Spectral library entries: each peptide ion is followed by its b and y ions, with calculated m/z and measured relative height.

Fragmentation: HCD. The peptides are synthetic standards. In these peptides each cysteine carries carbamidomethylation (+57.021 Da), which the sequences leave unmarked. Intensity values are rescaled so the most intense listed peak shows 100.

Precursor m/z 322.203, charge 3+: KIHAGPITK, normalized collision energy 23
147.113(73) (y1)
229.652(95) (y4 2+)
248.160(98) (y2)
254.156(30) (b5 2+)
302.682(43) (b6 2+)
361.245(59) (y3)
362.211(100) (y7 2+)
379.245(52) (b3)
418.753(78) (y8 2+)
458.297(99) (y4)
515.319(73) (y5)
586.356(73) (y6)

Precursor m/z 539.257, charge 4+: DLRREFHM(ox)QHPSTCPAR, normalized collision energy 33
175.119(18) (y1)
229.118(3) (b2)
246.156(1) (y2)
252.123(1) (y4 2+)
302.647(1) (y5 2+)
335.685(3) (b5 2+)
343.209(26) (y3)
394.690(100) (y7 2+)
409.219(2) (b6 2+)
456.219(6) (b10 3+)
477.749(6) (b7 2+)
503.239(20) (y4)
517.581(6) (b12 3+)
551.263(8) (b13 3+)
551.267(8) (b8 2+)
604.287(50) (y5)
604.607(2) (b14 3+)
615.296(21) (b9 2+)
683.825(59) (b10 2+)
691.319(54) (y6)
788.372(34) (y7)

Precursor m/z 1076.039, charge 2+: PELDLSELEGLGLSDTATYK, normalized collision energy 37
147.113(13) (y1)
227.103(100) (b2)
310.176(20) (y2)
340.187(28) (b3)
411.224(24) (y3)
455.214(91) (b4)
482.261(14) (y4)
568.298(11) (b5)
583.309(23) (y5)
655.330(6) (b6)
698.336(9) (y6)
784.372(7) (b7)
785.368(21) (y7)
897.456(2) (b8)
898.452(7) (y8)
955.473(23) (y9)
1068.557(5) (y10)
1083.520(4) (b10)
1125.579(14) (y11)
1253.626(2) (b12)
1254.621(11) (y12)
1367.705(5) (y13)
1496.748(3) (y14)
1583.780(6) (y15)

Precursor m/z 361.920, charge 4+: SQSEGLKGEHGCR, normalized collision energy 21
175.119(3) (y1)
216.098(14) (b2)
265.119(5) (y4 2+)
338.503(9) (y9 3+)
381.517(4) (y10 3+)
392.171(12) (y3)
410.528(100) (y11 3+)
422.198(9) (y7 2+)
453.214(3) (y12 3+)
478.740(4) (y8 2+)
507.251(37) (y9 2+)
529.230(3) (y4)
571.772(5) (y10 2+)
615.288(4) (y11 2+)

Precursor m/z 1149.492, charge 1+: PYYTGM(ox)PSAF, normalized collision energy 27
237.123(2) (y2)
261.123(20) (b2)
324.155(2) (y3)
421.208(77) (y4)
424.187(23) (b3)
525.234(20) (b4)
568.244(16) (y5)
582.256(24) (b5)
625.265(4) (y6)
726.313(13) (y7)
729.291(100) (b6)
826.344(6) (b7)
889.376(17) (y8)
913.376(11) (b8)
984.413(23) (b9)
1052.439(3) (y9)

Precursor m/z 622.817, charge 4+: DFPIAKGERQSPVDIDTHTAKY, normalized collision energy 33
182.081(100) (y1)
263.103(52) (b2)
310.176(64) (y2)
360.155(33) (b3)
360.687(87) (y6 2+)
381.213(21) (y3)
418.201(11) (y7 2+)
473.239(6) (b4)
474.743(30) (y8 2+)
475.921(3) (b13 3+)
482.261(46) (y4)
507.772(2) (b9 2+)
532.256(5) (y9 2+)
544.277(6) (b5)
544.278(6) (y14 3+)
590.300(3) (b16 3+)
606.299(13) (y16 3+)
615.317(8) (b11 2+)
619.320(22) (y5)
630.317(7) (y11 2+)
648.997(23) (y17 3+)
672.676(48) (y18 3+)
703.352(4) (b19 3+)
710.371(22) (y19 3+)
713.378(12) (b13 2+)
720.367(24) (y6)
729.393(2) (b7)
742.722(70) (y20 3+)
770.891(24) (b14 2+)
827.433(10) (b15 2+)
835.394(16) (y7)
884.947(13) (b16 2+)
908.945(25) (y16 2+)
948.479(7) (y8)
972.992(10) (y17 2+)
1008.511(26) (y18 2+)
1063.505(11) (y9)
1065.053(4) (y19 2+)
1162.574(2) (y10)